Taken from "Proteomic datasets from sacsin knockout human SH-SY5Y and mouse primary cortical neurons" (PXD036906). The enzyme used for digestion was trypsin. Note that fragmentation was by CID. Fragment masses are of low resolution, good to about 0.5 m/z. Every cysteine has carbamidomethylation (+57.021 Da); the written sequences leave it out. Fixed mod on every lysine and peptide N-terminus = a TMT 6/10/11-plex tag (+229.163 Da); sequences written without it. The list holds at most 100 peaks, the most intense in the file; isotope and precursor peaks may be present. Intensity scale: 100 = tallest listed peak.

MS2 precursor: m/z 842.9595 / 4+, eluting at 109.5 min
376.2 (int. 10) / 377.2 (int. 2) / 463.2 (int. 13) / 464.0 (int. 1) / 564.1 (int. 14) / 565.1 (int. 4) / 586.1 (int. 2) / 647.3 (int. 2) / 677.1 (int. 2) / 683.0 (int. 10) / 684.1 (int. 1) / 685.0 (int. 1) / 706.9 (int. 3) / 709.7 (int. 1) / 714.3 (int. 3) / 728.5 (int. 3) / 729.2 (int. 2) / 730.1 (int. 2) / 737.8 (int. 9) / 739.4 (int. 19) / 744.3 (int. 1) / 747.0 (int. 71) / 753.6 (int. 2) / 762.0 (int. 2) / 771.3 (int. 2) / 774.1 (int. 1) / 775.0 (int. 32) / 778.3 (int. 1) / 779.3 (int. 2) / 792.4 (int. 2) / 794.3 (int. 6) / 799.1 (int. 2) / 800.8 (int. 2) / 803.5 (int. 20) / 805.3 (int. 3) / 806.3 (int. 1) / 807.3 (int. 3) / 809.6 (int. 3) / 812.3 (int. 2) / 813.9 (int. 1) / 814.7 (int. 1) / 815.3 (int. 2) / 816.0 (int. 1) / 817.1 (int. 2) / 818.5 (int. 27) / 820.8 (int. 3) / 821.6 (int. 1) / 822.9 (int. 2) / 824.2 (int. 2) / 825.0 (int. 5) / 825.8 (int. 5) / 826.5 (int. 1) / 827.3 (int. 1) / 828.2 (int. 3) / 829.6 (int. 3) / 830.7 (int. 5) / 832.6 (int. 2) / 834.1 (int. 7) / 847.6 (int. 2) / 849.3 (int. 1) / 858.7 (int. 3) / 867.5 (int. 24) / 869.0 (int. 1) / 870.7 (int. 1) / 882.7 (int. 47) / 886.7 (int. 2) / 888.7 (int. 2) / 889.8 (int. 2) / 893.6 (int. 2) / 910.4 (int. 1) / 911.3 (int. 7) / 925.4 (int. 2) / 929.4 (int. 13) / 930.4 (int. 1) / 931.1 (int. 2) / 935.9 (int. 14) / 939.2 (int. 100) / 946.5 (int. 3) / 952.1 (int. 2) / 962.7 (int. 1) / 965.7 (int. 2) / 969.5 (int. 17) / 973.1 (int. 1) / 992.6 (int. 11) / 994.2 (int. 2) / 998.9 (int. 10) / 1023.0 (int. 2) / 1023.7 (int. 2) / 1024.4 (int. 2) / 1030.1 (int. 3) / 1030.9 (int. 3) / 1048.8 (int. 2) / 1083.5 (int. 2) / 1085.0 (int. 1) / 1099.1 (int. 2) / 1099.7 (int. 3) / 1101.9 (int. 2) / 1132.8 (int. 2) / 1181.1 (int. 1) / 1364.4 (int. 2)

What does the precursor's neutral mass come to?
3367.809 Da, found by subtracting 1.00728 from the m/z and multiplying the difference by 4.

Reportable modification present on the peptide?
Modifications to report: none.

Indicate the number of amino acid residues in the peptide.
A total of 26 residues.

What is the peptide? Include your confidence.
ILQQIEEPLALASGALPDWCEQLTSK, probability 99%

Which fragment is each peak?
y1 +K at 376.2, y2 +S at 463.2, y3 +T at 564.1, y5 +QL at 805.3, y10(2+) at 747.0, y11(2+) +L at 803.5, y13(2+) +GA at 867.5, y15(2+) +AS at 946.5, b10(2+) at 683.0, b11(2+) +L at 739.4, b12(2+) +A at 775.0, b13(2+) +S at 818.5, b15(2+) +GA at 882.7, b16(2+) +L at 939.2, b13-H2O(2+) at 809.6, y1+i at 377.2, y2+i at 464.0, y3+i at 565.1, y5+i at 806.3

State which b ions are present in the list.
b10, b11, b12, b13, b15 and b16.

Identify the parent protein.
E3 ubiquitin-protein ligase HECTD1 (Hectd1, Q69ZR2), residues 2050 to 2075.

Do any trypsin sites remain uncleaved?
No missed cleavages.

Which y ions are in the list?
y1, y2, y3, y5, y10, y11, y13 and y15.